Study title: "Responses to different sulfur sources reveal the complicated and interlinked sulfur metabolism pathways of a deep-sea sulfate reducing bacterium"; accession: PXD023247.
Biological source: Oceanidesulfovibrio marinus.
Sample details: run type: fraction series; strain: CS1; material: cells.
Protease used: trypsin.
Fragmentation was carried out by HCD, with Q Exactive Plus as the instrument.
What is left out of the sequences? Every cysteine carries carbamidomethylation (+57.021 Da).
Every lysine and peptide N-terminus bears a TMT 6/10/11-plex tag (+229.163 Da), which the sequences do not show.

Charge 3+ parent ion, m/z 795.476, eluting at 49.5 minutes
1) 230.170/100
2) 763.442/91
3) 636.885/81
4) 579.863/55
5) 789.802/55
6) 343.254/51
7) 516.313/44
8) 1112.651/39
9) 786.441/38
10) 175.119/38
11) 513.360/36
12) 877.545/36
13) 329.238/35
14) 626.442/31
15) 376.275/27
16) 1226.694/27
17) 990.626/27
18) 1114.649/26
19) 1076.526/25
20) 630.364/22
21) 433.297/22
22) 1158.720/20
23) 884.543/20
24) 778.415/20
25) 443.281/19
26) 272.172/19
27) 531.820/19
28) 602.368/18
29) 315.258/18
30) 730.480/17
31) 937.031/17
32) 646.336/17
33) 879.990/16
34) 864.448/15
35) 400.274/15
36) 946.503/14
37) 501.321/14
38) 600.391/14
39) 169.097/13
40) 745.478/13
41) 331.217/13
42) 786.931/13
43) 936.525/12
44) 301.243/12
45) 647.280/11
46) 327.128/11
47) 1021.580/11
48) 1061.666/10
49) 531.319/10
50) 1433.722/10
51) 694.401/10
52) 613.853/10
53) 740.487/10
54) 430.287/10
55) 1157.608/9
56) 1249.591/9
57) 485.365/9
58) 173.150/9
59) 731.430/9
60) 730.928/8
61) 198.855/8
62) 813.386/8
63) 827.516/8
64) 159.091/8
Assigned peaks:
mz,ion
175.119,y1 +R
272.172,y2 +P
730.480,y4 +TK
877.545,y5 +F
990.626,y6 +I
1061.666,y7 +A
1158.720,y8 +P
579.863,y8^2+
636.885,y9^2+ +N
694.401,y10^2+ +D
879.990,y15^2+
936.525,y16^2+ +I
1021.580,y18^2+ +GI
343.254,b1 +I
400.274,b2 +G
513.360,b3 +I
626.442,b4 +I
740.487,b6 +GG
827.516,b7 +S
884.543,b8 +G
1112.651,b10 +LD
1226.694,b11 +N
315.258,a1
485.365,a3
789.802,precursor-NH3^3+
169.097,PA internal
327.128,DNP internal
230.170,cleaved tag
937.031,y16^2+ iso1
Best candidate: IGIIGGSGLDNPAIFTKPR
How sure: 0.99
Formula: C103[13C]8H184N26[15N]2O29
Calculated monoisotopic mass: 2383.3993 Da
Cleavages seen: 16 of 18
Measured neutral mass: 2383.406 Da
Order taken from the database: T16-K17